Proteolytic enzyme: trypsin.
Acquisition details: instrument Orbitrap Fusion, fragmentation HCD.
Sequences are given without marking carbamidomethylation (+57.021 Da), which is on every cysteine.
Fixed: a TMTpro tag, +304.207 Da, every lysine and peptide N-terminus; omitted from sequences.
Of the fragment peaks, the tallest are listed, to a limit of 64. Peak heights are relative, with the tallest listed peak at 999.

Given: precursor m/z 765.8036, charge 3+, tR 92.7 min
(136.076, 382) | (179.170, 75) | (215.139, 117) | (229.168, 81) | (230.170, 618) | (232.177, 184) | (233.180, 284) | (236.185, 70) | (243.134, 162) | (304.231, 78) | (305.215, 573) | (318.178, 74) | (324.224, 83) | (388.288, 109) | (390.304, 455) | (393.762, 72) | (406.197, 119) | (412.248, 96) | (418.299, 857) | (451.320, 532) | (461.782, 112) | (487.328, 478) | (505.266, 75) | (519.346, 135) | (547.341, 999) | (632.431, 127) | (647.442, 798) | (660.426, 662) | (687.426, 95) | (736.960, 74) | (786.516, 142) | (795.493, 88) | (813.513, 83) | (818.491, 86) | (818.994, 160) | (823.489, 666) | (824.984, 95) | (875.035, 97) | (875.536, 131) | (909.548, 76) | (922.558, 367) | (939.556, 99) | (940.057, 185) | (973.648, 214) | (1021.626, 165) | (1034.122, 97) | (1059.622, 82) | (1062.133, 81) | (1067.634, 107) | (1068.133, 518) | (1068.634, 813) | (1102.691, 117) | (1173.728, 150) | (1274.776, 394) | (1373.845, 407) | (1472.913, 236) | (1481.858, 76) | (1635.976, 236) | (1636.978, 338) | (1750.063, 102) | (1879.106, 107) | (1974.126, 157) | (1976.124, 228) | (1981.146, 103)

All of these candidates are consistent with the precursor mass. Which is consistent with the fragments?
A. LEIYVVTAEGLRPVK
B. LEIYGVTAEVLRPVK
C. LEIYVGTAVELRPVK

Select A (LEIYVVTAEGLRPVK).

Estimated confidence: secure, 99%
What each peak is:
mz,ion
547.341,b2
418.299,b1
647.442,y3
823.489,b4
660.426,b3
305.215,intact tag
451.320,y1
487.328,y6^2+
390.304,a1
1373.845,y10
1274.776,y9
136.076,imm(Y)
922.558,b5
1636.978,y12 M+1
1472.913,y11
1635.976,y12
973.648,y6
940.057,y14^2+ M+1
1021.626,b6
243.134,internal EI
818.994,y12^2+ M+1
1173.728,y8
786.516,y4-17
519.346,a2
875.536,y13^2+ M+1
632.431,a3
406.197,internal EIY
215.139,internal EI-28
1102.691,y7
939.556,y14^2+
875.035,y13^2+
824.984,b12^2+
687.426,y10^2+
795.493,a4
818.491,y12^2+
324.224,y3^2+
505.266,internal EIYV
736.960,y11^2+
393.762,y4-17^2+